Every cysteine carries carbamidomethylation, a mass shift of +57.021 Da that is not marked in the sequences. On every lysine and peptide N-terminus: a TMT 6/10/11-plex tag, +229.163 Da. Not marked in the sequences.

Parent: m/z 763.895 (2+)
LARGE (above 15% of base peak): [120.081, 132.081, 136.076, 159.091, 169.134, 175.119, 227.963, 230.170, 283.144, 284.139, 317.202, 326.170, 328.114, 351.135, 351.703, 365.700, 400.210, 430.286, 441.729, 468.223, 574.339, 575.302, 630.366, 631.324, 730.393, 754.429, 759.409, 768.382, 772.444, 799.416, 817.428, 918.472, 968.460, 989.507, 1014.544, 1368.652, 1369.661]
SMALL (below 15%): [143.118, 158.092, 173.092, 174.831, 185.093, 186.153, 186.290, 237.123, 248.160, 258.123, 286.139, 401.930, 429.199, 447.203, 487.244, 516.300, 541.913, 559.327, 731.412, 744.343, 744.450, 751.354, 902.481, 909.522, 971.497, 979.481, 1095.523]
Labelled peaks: 175.119 [y1 +R]; 768.382 [y5]; 968.460 [y7 +AE]; 317.202 [b1 +S]; 430.286 [b2 +I]; 559.327 [b3 +E]; 630.366 [b4 +A]; 759.409 [b5 +E]; 158.092 [y1-17]; 468.223 [y3-17]; 751.354 [y5-17]; 731.412 [a5]; 447.203 [PWY internal]; 120.081 [immonium F]; 136.076 [immonium Y]; 159.091 [immonium W]; 230.170 [cleaved tag]
Top hit: SIEAEPWYFR, probability 0.99
Chemical formula: C70[13C]4H104N15[15N]O19
Bonds covered: 6 of 9
Protein match: Tyrosine-protein kinase Src42A (Src42A, Q9V9J3)
Precursor neutral mass: 1525.775 Da
Residues the ladder does not order: P6-F9

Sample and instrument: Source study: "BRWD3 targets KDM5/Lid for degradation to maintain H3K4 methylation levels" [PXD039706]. Species sampled: Drosophila melanogaster. Recorded for this sample: material: embryos; time: 18-24 h after egg laying; extract: anti-HA immunoprecipitation; mixed conditions: BRWD3-HA IP and Oregon-R control IP, 3 replicates each. The digestion used trypsin. Instrument used: Orbitrap Fusion. Fragmentation used: HCD.